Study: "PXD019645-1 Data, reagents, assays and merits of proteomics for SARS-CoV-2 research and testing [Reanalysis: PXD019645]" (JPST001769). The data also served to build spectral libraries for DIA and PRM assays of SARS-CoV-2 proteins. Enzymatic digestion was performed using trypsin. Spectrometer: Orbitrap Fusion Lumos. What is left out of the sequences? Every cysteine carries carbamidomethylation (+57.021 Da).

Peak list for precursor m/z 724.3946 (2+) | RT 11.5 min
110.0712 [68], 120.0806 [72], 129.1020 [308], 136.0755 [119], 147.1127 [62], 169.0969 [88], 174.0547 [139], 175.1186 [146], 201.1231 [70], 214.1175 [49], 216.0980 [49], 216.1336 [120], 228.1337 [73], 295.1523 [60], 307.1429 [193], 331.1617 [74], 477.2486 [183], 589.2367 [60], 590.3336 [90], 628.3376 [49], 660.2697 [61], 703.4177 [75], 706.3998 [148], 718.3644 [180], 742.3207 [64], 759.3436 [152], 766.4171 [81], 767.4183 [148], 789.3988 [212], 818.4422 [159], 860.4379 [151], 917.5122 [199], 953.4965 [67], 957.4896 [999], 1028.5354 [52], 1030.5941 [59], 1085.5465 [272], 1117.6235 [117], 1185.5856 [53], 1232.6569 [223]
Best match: SKDSLVDIIGICK
Chance of being right: 0.99
Modified residues: only the fixed ones
Formula: C62H110N16O21S
Calculated monoisotopic mass: 1446.7752 Da
Error: -0.4 ppm
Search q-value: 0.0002
Annotated peaks:
m/z 129.1020: y1-H2O
m/z 1232.6569: y11
m/z 917.5122: y8
m/z 307.1429: y2
m/z 477.2486: y4
m/z 818.4422: y7
m/z 216.1336: b2
m/z 1117.6235: y10
m/z 590.3336: y5
m/z 703.4177: y6
m/z 331.1617: b3
m/z 147.1127: y1
m/z 1030.5941: y9